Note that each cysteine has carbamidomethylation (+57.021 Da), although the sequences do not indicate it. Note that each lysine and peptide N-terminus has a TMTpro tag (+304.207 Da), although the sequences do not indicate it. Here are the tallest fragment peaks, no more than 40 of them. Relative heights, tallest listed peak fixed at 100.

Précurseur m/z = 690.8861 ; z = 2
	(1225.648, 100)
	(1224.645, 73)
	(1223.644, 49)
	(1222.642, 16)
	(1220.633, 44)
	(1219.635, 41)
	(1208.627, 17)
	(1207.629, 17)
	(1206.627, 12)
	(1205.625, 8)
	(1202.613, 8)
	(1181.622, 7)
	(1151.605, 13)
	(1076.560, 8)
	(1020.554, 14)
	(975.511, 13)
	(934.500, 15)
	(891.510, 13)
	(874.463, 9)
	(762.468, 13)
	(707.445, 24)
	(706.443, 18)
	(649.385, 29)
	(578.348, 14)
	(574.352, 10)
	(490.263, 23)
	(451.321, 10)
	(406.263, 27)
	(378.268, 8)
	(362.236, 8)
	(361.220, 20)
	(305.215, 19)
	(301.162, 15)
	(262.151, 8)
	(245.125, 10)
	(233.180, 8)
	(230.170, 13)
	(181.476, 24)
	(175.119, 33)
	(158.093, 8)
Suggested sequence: TTAALEEVSR
Probability correct: 0.99
Modifications: only the fixed ones; Calculated monoisotopic mass: 1379.7581 Da; Precursor error: -0.3 ppm; Intensity explained: 32%; Backbone bonds with an ion: 9 of 9; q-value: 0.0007; From protein: Reticulon-3 (Rtn3, Q9ES97); Termini: one end was not made by the enzyme; Residues the ladder does not order: none
Fragment matches:
	(1225.648, 100) [?]
	(1224.645, 73) [?]
	(1223.644, 49) [?]
	(1222.642, 16) [?]
	(1220.633, 44) [?]
	(1219.635, 41) [?]
	(1208.627, 17) [?]
	(1207.629, 17) [?]
	(1206.627, 12) [?]
	(1205.625, 8) [?]
	(1202.613, 8) [?]
	(1181.622, 7) [?]
	(1151.605, 13) [?]
	(1076.560, 8) [?]
	(1020.554, 14) [b7]
	(975.511, 13) [y9]
	(934.500, 15) [?]
	(891.510, 13) [b6]
	(874.463, 9) [y8]
	(762.468, 13) [b5]
	(707.445, 24) [?]
	(706.443, 18) [?]
	(649.385, 29) [b4]
	(578.348, 14) [b3]
	(574.352, 10) [?]
	(490.263, 23) [y4]
	(451.321, 10) [?]
	(406.263, 27) [b1]
	(378.268, 8) [a1]
	(362.236, 8) [?]
	(361.220, 20) [y3]
	(305.215, 19) [intact tag]
	(301.162, 15) [?]
	(262.151, 8) [y2]
	(245.125, 10) [y2-NH3]
	(233.180, 8) [?]
	(230.170, 13) [?]
	(181.476, 24) [?]
	(175.119, 33) [y1]
	(158.093, 8) [y1-NH3]

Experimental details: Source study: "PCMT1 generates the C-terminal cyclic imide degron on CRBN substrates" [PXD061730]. The study's record names Homo sapiens and Mus musculus. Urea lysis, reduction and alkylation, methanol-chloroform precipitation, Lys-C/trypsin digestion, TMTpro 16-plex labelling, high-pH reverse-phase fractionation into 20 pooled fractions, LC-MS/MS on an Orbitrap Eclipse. Experimental condition: run type: fraction series; material: hippocampus; tmt channels: wild type and Crbn knockout mice (4 each); fraction: 14. Peptides were produced with trypsin as the protease. Peptides were fragmented with HCD and the spectra were recorded on Orbitrap Eclipse.